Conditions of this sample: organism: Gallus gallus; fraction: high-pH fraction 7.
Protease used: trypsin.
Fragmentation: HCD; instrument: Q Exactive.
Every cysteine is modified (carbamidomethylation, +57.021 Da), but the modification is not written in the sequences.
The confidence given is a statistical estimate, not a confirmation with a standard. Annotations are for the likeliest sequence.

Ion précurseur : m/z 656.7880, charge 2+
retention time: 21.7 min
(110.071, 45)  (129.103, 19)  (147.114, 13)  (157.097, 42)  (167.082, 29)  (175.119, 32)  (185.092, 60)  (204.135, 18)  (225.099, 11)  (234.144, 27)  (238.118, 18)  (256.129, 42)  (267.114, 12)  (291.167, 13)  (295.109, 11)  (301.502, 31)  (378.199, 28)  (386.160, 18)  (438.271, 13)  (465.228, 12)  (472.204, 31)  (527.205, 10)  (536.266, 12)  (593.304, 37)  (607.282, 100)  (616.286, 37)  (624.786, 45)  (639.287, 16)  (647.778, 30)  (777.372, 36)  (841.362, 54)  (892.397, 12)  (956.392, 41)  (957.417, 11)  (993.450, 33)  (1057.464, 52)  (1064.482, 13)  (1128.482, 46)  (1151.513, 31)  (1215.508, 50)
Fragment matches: y1 at 147.114, y2 at 204.135, y3 at 291.167, y4 at 378.199, y5 at 465.228, y6 at 536.266, y9 at 841.362, y10 at 956.392, y11 at 1057.464, y12 at 1128.482, y13 at 1215.508, b2 at 185.092, b3 at 256.129, b5 at 472.204, y1-H2O at 129.103, y9-CH4SO at 777.372, y10-CH4SO at 892.397, y11-CH4SO at 993.450, y12-CH4SO at 1064.482, y13-CH4SO at 1151.513, b2-H2O at 167.082, b3-H2O at 238.118, a2 at 157.097, prec-CH4SO++ at 624.786, prec-H2O++ at 647.778
Assignment: PSATN(deam)GTM(ox)ASSSGK
How sure: confident, 99%
Mods: deamidation on N5 and oxidation on M8
Calculated monoisotopic mass: 1311.5613 Da
Error: +0.1 ppm
Cleavages seen: 11 of 13
Taxon: Gallus gallus
Measured neutral mass: 1311.561 Da
Residues whose order the peaks leave open: G6-M8